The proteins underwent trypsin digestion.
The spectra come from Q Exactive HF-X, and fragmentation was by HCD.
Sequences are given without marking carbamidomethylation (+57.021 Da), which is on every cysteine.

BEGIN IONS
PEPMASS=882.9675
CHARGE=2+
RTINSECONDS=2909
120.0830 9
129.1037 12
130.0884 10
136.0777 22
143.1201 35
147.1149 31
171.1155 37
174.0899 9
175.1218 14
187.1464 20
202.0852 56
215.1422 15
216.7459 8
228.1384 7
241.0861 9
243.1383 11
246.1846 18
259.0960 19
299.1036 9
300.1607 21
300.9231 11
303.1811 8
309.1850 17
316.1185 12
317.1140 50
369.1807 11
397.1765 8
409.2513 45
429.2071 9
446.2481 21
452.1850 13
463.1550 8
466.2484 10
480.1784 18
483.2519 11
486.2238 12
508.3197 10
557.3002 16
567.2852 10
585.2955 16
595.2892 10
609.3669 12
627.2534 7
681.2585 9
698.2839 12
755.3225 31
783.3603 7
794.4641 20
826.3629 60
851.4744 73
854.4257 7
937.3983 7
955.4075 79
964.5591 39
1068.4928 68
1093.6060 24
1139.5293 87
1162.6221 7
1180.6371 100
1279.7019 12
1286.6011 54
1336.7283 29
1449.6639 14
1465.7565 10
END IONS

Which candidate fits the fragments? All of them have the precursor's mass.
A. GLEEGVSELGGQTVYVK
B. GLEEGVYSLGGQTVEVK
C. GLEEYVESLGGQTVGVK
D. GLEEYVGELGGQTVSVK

Answer: A, GLEEGVSELGGQTVYVK. Count of matched b and y ions: 15 for A, 10 for B, 6 for C and 6 for D.

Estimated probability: 99%
Labelled peaks: 147.1149 (y1 +K); 246.1846 (y2 +V); 409.2513 (y3 +Y); 508.3197 (y4 +V); 609.3669 (y5 +T); 851.4744 (y8 +GGQ); 964.5591 (y9 +L); 1093.6060 (y10 +E); 1180.6371 (y11 +S); 1279.7019 (y12 +V); 1336.7283 (y13 +G); 171.1155 (b2 +GL); 300.1607 (b3 +E); 429.2071 (b4 +E); 486.2238 (b5 +G); 585.2955 (b6 +V); 129.1037 (y1-18); 130.0884 (y1-17); 1162.6221 (y11-18); 567.2852 (b6-18); 783.3603 (b8-18); 1139.5293 (b12-17); 143.1201 (a2); 557.3002 (a6); 215.1422 (LE-28 internal); 228.1384 (LGG internal); 241.0861 (EE-18 internal); 243.1383 (LE internal); 259.0960 (EE internal); 316.1185 (EEG internal); 136.0777 (immonium Y)